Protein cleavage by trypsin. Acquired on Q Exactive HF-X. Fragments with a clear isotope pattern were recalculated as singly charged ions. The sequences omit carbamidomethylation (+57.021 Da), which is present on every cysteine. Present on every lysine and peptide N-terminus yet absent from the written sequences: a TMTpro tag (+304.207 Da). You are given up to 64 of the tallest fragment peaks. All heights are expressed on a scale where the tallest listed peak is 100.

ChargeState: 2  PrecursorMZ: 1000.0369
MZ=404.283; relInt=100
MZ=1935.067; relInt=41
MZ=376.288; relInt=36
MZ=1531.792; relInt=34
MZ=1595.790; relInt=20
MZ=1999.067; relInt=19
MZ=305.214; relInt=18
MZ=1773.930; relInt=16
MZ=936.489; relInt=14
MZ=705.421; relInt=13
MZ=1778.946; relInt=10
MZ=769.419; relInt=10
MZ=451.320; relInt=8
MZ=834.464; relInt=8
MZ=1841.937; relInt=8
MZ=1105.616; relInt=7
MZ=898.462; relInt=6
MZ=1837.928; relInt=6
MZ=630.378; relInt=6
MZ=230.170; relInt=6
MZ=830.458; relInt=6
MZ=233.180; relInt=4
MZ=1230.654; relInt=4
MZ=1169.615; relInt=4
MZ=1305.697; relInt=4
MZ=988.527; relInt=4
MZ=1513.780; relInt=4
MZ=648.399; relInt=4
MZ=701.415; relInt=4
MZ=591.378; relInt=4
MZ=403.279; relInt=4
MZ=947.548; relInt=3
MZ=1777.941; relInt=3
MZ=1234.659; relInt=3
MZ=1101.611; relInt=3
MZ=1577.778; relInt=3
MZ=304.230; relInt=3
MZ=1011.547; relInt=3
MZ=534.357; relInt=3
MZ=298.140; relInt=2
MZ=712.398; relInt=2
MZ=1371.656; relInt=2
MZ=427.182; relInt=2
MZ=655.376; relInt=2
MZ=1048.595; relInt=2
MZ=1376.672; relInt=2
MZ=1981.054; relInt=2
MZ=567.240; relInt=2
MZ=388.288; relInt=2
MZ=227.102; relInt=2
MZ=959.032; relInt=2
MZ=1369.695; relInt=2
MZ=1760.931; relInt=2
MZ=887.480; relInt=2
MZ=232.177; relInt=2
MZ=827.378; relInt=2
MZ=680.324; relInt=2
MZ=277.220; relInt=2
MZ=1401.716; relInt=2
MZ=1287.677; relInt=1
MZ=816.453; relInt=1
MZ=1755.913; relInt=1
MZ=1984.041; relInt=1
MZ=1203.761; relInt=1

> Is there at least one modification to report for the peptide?
Yes. Modification list: oxidation on M13.

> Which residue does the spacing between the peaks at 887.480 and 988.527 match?
Gap of 101.047 observed, consistent with residue mass 101.048 for threonine (T).

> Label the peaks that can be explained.
y1 +K (451.320); y3 +GM(+15.99) (655.376); y4 +G (712.398); y5 +G (769.419); y6 +E (898.462); y7 +I (1011.547); y9 +GT (1169.615); y11 +AE (1369.695); y13 +PE (1595.790); b1 +V (404.283); b3 +PE (630.378); b4 +A (701.415); b5 +E (830.458); b6 +G (887.480); b7 +T (988.527); b8 +I (1101.611); b9 +E (1230.654); b10 +G (1287.677); b12 +GG (1401.716); y2-CH4SO (534.357); y3-CH4SO (591.378); y4-CH4SO (648.399); y5-CH4SO (705.421); y6-CH4SO (834.464); y7-CH4SO (947.548); y8-CH4SO (1048.595); y9-CH4SO (1105.616); y10-CH4SO (1234.659); y11-CH4SO (1305.697); y13-CH4SO (1531.792); y13-H2O (1577.778); a1 (376.288); prec (1999.067); internal-PE (227.102); internal-PEA (298.140); internal-PEAE (427.182); whole tag (305.214)

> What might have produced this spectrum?
VPEAEGTIEGGGM(+15.99)K [very strong, 99%]

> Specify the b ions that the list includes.
b1, b3, b4, b5, b6, b7, b8, b9, b10 and b12.

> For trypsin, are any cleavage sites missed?
No missed sites.